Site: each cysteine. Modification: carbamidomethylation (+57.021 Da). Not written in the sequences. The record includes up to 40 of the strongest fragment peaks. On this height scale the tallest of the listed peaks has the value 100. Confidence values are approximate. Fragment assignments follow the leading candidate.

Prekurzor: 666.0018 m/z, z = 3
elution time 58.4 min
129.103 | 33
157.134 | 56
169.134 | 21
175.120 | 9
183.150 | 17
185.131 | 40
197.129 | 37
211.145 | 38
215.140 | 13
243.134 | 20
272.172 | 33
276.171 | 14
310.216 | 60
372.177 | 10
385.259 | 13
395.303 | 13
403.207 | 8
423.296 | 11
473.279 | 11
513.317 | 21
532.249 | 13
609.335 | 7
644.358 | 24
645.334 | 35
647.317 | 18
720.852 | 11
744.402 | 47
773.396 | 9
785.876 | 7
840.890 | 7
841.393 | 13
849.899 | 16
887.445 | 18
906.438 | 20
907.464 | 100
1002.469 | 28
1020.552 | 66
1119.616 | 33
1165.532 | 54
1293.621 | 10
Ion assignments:
175.120  y1 +R
272.172  y2 +P
385.259  y3 +I
513.317  y4 +Q
644.358  y5 +M
773.396  y6 +E
887.445  y7 +N
1002.469  y8 +D
1165.532  y9 +Y
1293.621  y10 +K
647.317  y10++
720.852  y11++ +F
849.899  y13++ +EE
906.438  y14++ +L
185.131  b2 +AL
840.890  y13-H2O++
841.393  y13-NH3++
157.134  a2
372.177  internal-LEE
Call: ALLEEFKYDNEMQIPR
Match confidence: 0.99
Modified residues: none
Mass error: +3.2 ppm
Explained intensity: 40%
Bond coverage: 13 of 15
Organism: Brucella abortus
Observed mass: 1994.984 Da
Further peaks fit a co-eluting peptide: LPVIYVIENNR, charge 2, m/z 665.38; its peaks: b2 211.145, b3 310.216, y3 403.207, b4 423.296, y4 532.249, y5 645.334, y6 744.402, y7 907.464, y8 1020.552, y9 1119.616

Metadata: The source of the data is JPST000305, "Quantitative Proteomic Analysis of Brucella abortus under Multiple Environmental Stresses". The sample under study is from Brucella abortus. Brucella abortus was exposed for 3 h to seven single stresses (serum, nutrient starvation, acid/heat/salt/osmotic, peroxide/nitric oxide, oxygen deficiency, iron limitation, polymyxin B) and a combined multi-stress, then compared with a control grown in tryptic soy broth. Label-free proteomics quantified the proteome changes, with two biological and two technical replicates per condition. Sample conditions: strain: 104-M; material: cells. Digested with trypsin. Mass spectrometer used: Q Exactive.